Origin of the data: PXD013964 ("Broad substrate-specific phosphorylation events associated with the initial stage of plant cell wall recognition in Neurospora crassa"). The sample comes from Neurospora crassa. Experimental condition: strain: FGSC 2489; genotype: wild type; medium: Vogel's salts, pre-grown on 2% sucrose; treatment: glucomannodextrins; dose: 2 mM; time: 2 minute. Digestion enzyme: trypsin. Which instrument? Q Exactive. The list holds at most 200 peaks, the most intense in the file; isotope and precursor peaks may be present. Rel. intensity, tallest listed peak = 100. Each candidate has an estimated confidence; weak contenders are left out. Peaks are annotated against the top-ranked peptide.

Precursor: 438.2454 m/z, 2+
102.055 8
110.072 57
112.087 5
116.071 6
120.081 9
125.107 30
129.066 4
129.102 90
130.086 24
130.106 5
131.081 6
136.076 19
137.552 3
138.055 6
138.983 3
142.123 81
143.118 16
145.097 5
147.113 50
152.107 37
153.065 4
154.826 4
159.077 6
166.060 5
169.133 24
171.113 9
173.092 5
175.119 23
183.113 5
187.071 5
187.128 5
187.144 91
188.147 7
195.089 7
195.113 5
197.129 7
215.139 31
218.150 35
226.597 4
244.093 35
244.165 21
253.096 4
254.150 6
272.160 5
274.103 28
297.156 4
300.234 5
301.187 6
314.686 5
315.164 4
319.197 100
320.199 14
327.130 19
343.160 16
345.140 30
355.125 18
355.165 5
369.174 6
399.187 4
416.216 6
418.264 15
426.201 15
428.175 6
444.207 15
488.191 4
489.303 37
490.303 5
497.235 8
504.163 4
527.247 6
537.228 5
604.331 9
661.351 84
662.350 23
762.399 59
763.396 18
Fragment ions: y1 +K (147.113), y2 +A (218.150), y3 +T (319.197), y4 +V (418.264), y5 +A (489.303), y6 +D (604.331), y7 +G (661.351), y8 +T (762.399), b2 +LT (215.139), b3 +G (272.160), y1-H2O (129.102), y1-NH3 (130.086), y3-H2O (301.187), b2-H2O (197.129), b3-H2O (254.150), b4-H2O (369.174), a2 (187.144), a3 (244.165), internal TG-CO (131.081), internal AV-CO (143.118), internal TA-CO (145.097), internal TG (159.077), internal AV (171.113), internal TA (173.092), internal DA (187.071), internal GDA (244.093), internal TGD (274.103), internal GDAV (343.160), internal TGDA (345.140), y1-H2O M+1 (130.106), a2 M+1 (188.147), y3 M+1 (320.199), y5 M+1 (490.303), y7 M+1 (662.350), y8 M+1 (763.396)
Sequences that fit:
1. LTGDAVTAK | 99%
Mods: none; Formula: C37H66N10O14; Monoisotopic mass: 874.4760 Da; Precursor error: +0.3 ppm; Bonds covered: 8 of 8; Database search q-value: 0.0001; Taxon: Neurospora crassa; Order not shown by the fragments: none